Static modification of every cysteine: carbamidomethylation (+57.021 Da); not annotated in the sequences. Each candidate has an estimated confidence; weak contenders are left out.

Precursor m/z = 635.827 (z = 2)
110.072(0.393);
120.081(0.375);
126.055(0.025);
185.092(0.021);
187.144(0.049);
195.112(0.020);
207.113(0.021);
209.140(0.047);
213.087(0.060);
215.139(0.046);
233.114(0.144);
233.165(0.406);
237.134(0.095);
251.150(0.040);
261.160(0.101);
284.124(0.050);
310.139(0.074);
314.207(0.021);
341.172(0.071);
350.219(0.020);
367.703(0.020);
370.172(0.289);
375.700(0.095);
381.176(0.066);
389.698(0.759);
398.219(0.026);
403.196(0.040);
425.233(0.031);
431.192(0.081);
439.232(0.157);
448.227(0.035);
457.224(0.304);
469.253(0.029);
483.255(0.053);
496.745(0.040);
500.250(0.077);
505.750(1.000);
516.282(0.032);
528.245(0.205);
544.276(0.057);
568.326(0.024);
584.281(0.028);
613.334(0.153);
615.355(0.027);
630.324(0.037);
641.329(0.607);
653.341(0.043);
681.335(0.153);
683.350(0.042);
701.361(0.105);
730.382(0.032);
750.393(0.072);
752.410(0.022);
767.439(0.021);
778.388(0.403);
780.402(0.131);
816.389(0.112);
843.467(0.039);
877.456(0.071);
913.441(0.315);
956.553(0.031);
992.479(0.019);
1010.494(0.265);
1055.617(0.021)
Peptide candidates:
- FLPPDAFIHVD: almost certain
Modified residues: none; Molecular formula: C62H87N13O16; Calculated monoisotopic mass: 1269.6394 Da; Share of listed intensity explained: 70%; Bond coverage: 8 of 10; Order not fixed by the main ion series: F1-L2, V10-D11
Fragment matches:
110.072(0.393) (H immonium);
120.081(0.375) (F immonium);
126.055(0.025) (n/a);
185.092(0.021) (internal PD-CO);
187.144(0.049) (n/a);
195.112(0.020) (internal PP);
207.113(0.021) (n/a);
209.140(0.047) (internal HV-CO);
213.087(0.060) (internal PD);
215.139(0.046) (n/a);
233.114(0.144) (y2+);
233.165(0.406) (a2+);
237.134(0.095) (internal HV);
251.150(0.040) (internal IH);
261.160(0.101) (b2+);
284.124(0.050) (internal PDA);
310.139(0.074) (internal PPD);
314.207(0.021) (n/a);
341.172(0.071) (n/a);
350.219(0.020) (internal IHV);
367.703(0.020) (n/a);
370.172(0.289) (y3+);
375.700(0.095) (n/a);
381.176(0.066) (internal PPDA);
389.698(0.759) (n/a);
398.219(0.026) (internal FIH);
403.196(0.040) (n/a);
425.233(0.031) (n/a);
431.192(0.081) (internal PDAF);
439.232(0.157) (n/a);
448.227(0.035) (n/a);
457.224(0.304) (y8++);
469.253(0.029) (internal AFIH);
483.255(0.053) (y4+);
496.745(0.040) (y9-H2O++);
500.250(0.077) (n/a);
505.750(1.000) (y9++);
516.282(0.032) (n/a);
528.245(0.205) (internal PPDAF);
544.276(0.057) (internal PDAFI);
568.326(0.024) (n/a);
584.281(0.028) (n/a);
613.334(0.153) (a6+);
615.355(0.027) (n/a);
630.324(0.037) (y5+);
641.329(0.607) (b6+);
653.341(0.043) (n/a);
681.335(0.153) (internal PDAFIH);
683.350(0.042) (y6-H2O+);
701.361(0.105) (y6+);
730.382(0.032) (n/a);
750.393(0.072) (n/a);
752.410(0.022) (n/a);
767.439(0.021) (n/a);
778.388(0.403) (n/a);
780.402(0.131) (n/a);
816.389(0.112) (y7+);
843.467(0.039) (n/a);
877.456(0.071) (n/a);
913.441(0.315) (y8+);
956.553(0.031) (n/a);
992.479(0.019) (y9-H2O+);
1010.494(0.265) (y9+);
1055.617(0.021) (n/a)

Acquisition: The sample derives from Homo sapiens. Note that fragmentation was by HCD.